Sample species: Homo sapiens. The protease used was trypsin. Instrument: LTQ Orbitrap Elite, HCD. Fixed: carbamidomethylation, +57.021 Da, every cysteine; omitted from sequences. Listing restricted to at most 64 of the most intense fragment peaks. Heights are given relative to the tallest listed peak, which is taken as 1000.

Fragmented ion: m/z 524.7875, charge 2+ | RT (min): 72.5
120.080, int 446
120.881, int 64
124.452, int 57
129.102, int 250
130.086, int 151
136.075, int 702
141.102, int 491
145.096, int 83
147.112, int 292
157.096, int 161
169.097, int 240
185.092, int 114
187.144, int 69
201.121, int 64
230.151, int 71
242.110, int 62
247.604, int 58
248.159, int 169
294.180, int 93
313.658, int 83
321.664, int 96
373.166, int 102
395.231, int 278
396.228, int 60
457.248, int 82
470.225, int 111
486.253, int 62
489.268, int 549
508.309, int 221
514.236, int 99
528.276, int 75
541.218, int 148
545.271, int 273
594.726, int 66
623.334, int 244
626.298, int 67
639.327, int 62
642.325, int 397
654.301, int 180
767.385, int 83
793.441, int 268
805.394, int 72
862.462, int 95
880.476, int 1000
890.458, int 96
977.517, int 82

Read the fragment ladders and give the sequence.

The precursor ion at m/z 524.7875 carries charge 2+, so its neutral mass is 1047.560 Da.

y ladder as read from the C-terminus, with water plus a proton (19.018) as the base:
y1 147.112: +128.094 = K
y2 248.159: +101.047 = T
y3 395.231: +147.072 = F
y4 508.309: +113.078 = L/I
y5 623.334: +115.025 = D
y7 793.441: +170.107 = tentatively A + V, or G + L/I, order unknown
y8 880.476: +87.035 = S
y9 977.517: +97.041 = P
The last y ion falls 71.05 short of MH+, which corresponds to A

From these steps alone: APS[170.107]DLFTK. L is written for L/I.

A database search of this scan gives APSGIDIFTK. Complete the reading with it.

GI accounts for the 170.107 gap (calc. 170.106).
Calculated mass 1047.560 Da; observed 1047.560 Da.

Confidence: 0.99
Ions assigned:
- 120.080: imm(F)
- 129.102: y1-H2O
- 130.086: y1-NH3
- 141.102: a2
- 147.112: y1
- 157.096: internal PS-CO
- 169.097: b2
- 185.092: internal PS
- 230.151: y2-H2O
- 242.110: internal PSG
- 248.159: y2
- 395.231: y3
- 470.225: internal PSGID
- 489.268: y9++
- 508.309: y4
- 623.334: y5
- 793.441: y7
- 862.462: y8-H2O
- 880.476: y8
- 977.517: y9